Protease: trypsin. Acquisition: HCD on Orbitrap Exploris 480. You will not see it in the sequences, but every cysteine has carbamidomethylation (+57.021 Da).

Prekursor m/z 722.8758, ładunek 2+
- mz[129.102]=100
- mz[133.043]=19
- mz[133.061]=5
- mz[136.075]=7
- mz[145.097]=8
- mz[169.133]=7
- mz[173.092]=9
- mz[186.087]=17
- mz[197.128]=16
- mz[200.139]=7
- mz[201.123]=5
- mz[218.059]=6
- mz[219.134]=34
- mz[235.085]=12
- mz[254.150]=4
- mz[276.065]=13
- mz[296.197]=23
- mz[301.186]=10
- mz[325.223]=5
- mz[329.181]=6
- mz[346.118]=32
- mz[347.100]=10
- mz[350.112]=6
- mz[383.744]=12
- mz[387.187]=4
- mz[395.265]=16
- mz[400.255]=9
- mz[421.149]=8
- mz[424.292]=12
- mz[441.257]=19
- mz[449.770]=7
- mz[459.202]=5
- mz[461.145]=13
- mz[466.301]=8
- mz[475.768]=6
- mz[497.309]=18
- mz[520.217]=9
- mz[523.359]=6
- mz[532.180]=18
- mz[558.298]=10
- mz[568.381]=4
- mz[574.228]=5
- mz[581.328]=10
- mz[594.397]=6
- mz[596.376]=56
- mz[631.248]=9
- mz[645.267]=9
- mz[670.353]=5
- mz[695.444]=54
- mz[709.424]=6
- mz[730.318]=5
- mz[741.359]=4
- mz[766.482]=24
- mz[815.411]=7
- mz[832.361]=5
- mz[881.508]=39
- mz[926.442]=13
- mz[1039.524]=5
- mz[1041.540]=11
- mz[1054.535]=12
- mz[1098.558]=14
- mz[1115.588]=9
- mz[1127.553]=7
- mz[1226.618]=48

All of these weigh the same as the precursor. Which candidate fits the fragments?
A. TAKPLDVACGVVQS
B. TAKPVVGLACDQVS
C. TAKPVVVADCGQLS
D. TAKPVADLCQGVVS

(C)
The b and y ion matches total 3 for A, 7 for B, 14 for C and 4 for D.

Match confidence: 99%
Interpreted peaks: 133.043 imm(C(cam)); 145.097 a2; 169.133 int. PV-CO; 173.092 b2; 186.087 int. GQ; 197.128 int. PV; 200.139 int. AK; 201.123 y2-H2O; 218.059 int. CG; 219.134 y2; 276.065 int. DC; 296.197 int. PVV; 301.186 b3; 325.223 int. KPV; 329.181 y3-H2O; 346.118 int. CGQ; 347.100 int. ADC; 383.744 b8++; 387.187 y4-NH3; 395.265 int. PVVV; 424.292 int. KPVV; 441.257 b9++; 459.202 int. CGQL; 461.145 int. DCGQ; 466.301 int. PVVVA; 497.309 b5; 568.381 a6; 581.328 int. PVVVAD; 596.376 b6; 670.353 b13++; 695.444 b7; 766.482 b8; 881.508 b9; 1041.540 b10; 1098.558 b11; 1226.618 b12